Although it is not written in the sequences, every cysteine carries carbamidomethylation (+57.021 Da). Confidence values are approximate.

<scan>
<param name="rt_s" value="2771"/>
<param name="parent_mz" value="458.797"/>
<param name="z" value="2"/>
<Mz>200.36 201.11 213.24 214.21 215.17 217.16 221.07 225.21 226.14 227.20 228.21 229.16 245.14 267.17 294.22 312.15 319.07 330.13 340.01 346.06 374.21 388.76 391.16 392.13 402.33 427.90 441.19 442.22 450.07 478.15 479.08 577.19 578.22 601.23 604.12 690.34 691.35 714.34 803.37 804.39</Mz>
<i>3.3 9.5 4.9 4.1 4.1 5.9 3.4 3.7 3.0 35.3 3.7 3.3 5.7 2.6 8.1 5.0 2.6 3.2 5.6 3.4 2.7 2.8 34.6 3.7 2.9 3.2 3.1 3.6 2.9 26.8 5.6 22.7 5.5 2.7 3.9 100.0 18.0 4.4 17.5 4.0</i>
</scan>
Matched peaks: y6 690.34, b2 227.20, y3 391.16, y4 478.15, y5 577.19, y6 M+1 691.35, y7 803.37, y2 294.22, y4 M+1 479.08, y5 M+1 578.22, a3 312.15, y7 M+1 804.39, y3 M+1 392.13, y3-NH3 374.21
Candidate: IIIVSPFK
Assignment confidence: 99%
Other possibilities: nothing close
Theoretical neutral mass: 915.5793 Da
Matched intensity: 74%
Cleavages seen: 6 of 7
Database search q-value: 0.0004
Source protein: Carboxy-terminal processing protease CtpB (ctpB, O35002)
Location: 125-132

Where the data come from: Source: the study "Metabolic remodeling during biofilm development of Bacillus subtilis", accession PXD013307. Sample source (organism): Bacillus subtilis subsp. subtilis NCIB 3610 = ATCC 6051 = DSM 10. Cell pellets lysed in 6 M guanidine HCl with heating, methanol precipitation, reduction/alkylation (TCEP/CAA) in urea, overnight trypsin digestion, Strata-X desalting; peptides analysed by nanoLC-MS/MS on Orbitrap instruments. Sample conditions: strain: NCIB 3610; material: pellicle biofilm cells; time: 32 h. Protease: trypsin. Frag. method: HCD. Low-resolution MS/MS; allow 0.5 m/z on fragment masses.